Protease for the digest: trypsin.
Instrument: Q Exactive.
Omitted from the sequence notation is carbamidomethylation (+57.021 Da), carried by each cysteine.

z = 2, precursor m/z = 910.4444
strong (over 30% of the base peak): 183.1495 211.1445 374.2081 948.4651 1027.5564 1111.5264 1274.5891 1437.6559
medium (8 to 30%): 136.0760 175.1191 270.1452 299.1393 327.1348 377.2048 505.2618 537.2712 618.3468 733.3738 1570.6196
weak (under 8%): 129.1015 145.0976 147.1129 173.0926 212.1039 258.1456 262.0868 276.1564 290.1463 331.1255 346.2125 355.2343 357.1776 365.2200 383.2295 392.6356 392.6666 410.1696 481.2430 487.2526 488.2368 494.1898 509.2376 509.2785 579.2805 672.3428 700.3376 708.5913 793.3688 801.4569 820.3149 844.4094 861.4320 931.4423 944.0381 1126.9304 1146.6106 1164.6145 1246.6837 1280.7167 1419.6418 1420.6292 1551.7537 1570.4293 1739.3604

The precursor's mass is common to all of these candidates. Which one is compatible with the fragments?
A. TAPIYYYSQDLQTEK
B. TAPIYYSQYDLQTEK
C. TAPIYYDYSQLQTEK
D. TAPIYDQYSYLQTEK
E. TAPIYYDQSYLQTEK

A. b and y ion matches: 14 for A, 12 for B, 11 for C, 10 for D and 11 for E.

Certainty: confident, 99%
Fragment assignments: y(1) at 147.1129; y(2) at 276.1564; y(3) at 377.2048; y(4) at 505.2618; y(5) at 618.3468; y(6) at 733.3738; y(7) at 861.4320; y(8) at 948.4651; y(9) at 1111.5264; y(10) at 1274.5891; y(11) at 1437.6559; b(2) at 173.0926; b(3) at 270.1452; b(4) at 383.2295; y(1)-18 at 129.1015; y(2)-18 at 258.1456; y(4)-18 at 487.2526; y(4)-17 at 488.2368; y(7)-17 at 844.4094; y(8)-17 at 931.4423; y(11)-18 at 1419.6418; y(11)-17 at 1420.6292; b(4)-18 at 365.2200; a(2) at 145.0976; a(4) at 355.2343; internal PI-28 at 183.1495; internal PI at 211.1445; internal YY-28 at 299.1393; internal YY at 327.1348; internal SQD at 331.1255; internal QDL at 357.1776; internal PIY at 374.2081; internal YSQD at 494.1898; internal PIYY at 537.2712; internal PIYYY at 700.3376; imm Y at 136.0760